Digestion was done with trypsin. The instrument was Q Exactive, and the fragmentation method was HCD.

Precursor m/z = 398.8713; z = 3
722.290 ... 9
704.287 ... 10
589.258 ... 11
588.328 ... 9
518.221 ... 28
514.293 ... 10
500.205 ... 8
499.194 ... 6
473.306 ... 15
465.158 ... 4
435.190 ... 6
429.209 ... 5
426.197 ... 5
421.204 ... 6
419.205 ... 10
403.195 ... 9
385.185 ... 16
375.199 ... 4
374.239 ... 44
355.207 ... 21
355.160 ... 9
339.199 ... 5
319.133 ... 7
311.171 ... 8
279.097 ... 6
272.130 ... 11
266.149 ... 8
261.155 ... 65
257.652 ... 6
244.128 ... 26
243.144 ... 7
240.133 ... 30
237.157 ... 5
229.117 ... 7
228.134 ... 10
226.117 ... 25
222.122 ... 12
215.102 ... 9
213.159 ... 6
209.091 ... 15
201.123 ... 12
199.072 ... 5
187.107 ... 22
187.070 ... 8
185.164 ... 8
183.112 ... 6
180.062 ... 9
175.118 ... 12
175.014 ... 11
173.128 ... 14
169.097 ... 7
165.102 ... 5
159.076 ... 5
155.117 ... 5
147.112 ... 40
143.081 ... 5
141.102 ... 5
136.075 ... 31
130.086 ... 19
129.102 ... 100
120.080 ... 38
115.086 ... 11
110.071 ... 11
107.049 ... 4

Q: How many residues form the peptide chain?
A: 10 residues in total.

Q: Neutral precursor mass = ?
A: A neutral mass of 1193.592 Da follows from (m/z − 1.00728) × 3.

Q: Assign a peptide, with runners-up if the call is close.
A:
  EKYDADVLNK, probability 0.99

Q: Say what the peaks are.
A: {"129.102": "y1-18", "130.086": "y1-17", "136.075": "imm Y", "147.112": "y1", "237.157": "y4^2+", "240.133": "b2-18", "243.144": "y2-18", "244.128": "y2-17", "261.155": "y2", "374.239": "y3", "403.195": "b3-18", "421.204": "b3", "465.158": "int(YDAD)", "473.306": "y4", "518.221": "b4-18", "588.328": "y5", "589.258": "b5-18", "704.287": "b6-18", "722.290": "b6"}

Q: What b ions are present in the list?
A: b3 and b6.

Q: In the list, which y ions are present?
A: y1, y2, y3, y4 and y5.

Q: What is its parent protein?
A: Ribosomal 60S subunit protein L11B (DASC09_010790, A0AAV5QGG4, Saccharomycopsis crataegensis), residues 183 to 192.